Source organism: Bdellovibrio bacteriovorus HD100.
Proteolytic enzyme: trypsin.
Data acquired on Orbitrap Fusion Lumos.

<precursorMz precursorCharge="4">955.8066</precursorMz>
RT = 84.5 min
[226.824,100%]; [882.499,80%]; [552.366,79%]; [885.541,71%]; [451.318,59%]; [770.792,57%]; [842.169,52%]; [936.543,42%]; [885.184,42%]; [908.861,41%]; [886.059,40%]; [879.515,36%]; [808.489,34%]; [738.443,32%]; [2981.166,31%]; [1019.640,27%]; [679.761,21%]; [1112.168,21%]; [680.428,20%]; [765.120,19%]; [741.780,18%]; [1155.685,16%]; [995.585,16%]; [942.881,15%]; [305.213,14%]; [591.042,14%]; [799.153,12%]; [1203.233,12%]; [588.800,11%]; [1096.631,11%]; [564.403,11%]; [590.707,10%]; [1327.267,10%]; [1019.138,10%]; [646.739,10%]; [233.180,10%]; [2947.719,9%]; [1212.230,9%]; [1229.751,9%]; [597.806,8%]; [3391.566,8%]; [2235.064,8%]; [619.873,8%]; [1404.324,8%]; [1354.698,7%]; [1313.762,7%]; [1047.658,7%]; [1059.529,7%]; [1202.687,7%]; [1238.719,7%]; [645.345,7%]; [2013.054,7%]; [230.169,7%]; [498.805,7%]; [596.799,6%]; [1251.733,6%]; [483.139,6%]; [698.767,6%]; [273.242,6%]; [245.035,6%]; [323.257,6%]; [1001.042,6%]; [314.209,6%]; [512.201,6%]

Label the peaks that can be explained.
451.318 y1
552.366 y2
738.443 y3
882.499 y5
995.585 y6
1096.631 y7
498.805 b3²⁺
619.873 b5²⁺
590.707 b7³⁺
646.739 b9³⁺
1019.138 b10²⁺
679.761 b10³⁺
698.767 b11³⁺
1112.168 b12²⁺
741.780 b12³⁺
1155.685 b13²⁺
770.792 b13³⁺
1212.230 b14²⁺
808.489 b14³⁺
842.169 b15³⁺
1327.267 b16²⁺
885.184 b16³⁺
908.861 b17³⁺
305.213 cleaved tag
591.042 b7³⁺ isotope

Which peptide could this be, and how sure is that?
(tmtpro)-MK(tmtpro)QEIK(tmtpro)VPAVGESITEATIGSWTK(tmtpro)
Chance of being right: 0.99

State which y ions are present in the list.
y1, y2, y3, y5, y6 and y7.

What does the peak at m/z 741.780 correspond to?
The peak at m/z 741.780 belongs to b12³⁺, i.e. the first 12 residues (MKQEIKVPAVGE), charge 3+.

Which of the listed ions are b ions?
b3, b5, b7, b9, b10, b11, b12, b13, b14, b15, b16 and b17.

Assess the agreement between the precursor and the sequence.
Since the calculated m/z is 955.8063, the error works out to +0.3 ppm.